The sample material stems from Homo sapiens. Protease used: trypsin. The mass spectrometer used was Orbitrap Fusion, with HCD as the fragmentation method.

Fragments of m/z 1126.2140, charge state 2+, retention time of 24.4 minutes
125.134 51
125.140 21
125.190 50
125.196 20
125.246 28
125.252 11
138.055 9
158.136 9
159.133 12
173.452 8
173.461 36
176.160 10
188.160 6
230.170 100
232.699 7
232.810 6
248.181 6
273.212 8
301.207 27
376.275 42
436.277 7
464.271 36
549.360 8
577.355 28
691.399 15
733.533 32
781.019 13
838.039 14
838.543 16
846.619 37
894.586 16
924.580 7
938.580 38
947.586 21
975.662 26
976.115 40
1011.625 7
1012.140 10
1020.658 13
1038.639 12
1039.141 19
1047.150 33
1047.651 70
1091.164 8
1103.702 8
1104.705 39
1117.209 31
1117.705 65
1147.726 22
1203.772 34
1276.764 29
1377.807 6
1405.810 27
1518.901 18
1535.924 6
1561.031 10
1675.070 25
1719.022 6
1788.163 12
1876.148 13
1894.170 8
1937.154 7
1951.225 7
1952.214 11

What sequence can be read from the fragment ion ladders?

The uncharged mass of the precursor at m/z 1126.2140 (2+) is 2250.413 Da.

y-ion series, C-terminus onward, starting at 19.018 (water plus a proton):
y1 376.275: +357.257 = K(+229.16)
y2 733.533: +357.258 = K(+229.16)
y3 846.619: +113.086 = L/I
y4 975.662: +129.043 = E
y5 1104.705: +129.043 = E
y6 1203.772: +99.067 = V
y7 1561.031: +357.259 = K(+229.16)
y8 1675.070: +114.039 = N
y9 1788.163: +113.093 = L/I
y10 1951.225: +163.062 = Y
Subtract the last y ion from the whole peptide (MH+): 300.20 = A with the terminal +229.16

Stepping through the b ions from the N-terminus, beginning from a proton (1.007):
b1 301.207: +300.200 = A with the terminal +229.16
b2 464.271: +163.064 = Y
b3 577.355: +113.084 = L/I
b4 691.399: +114.044 = N
b6 1147.726: +456.327 = maybe K(+229.16) + V; order not shown
b7 1276.764: +129.038 = E
b8 1405.810: +129.046 = E
b9 1518.901: +113.091 = L/I
b10 1876.148: +357.247 = K(+229.16)
MH+ - H2O - last b ion: 357.26 = K(+229.16)

The peptide comes out as (tmt)-AYINK(tmt)VEELK(tmt)K(tmt), calculated mass 2250.412 Da. The masses do not tell L from I, so that choice is not read from the ladders.

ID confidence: 99%
Marked peaks:
| m/z | ion |
|---|---|
| 230.170 | whole tag |
| 1117.705 | precursor-NH3^2 |
| 376.275 | y1 |
| 976.115 | y10^2 |
| 1104.705 | y5 |
| 938.580 | b10^2 |
| 846.619 | y3 |
| 464.271 | b2 |
| 1203.772 | y6 |
| 733.533 | y2 |
| 1117.209 | precursor-H2O^2 |
| 1276.764 | b7 |
| 577.355 | b3 |
| 1405.810 | b8 |
| 301.207 | b1 |
| 975.662 | y4 |
| 1675.070 | y8 |
| 1147.726 | b6 |
| 1518.901 | b9 |
| 838.543 | y8^2 iso1 |
| 894.586 | y9^2 |
| 691.399 | b4 |
| 838.039 | y8^2 |
| 781.019 | y7^2 |
| 1876.148 | b10 |
| 1788.163 | y9 |
| 1952.214 | y10 iso1 |
| 1561.031 | y7 |
| 549.360 | a3 |
| 273.212 | a1 |
| 1951.225 | y10 |
| 436.277 | a2 |
| 1377.807 | a8 |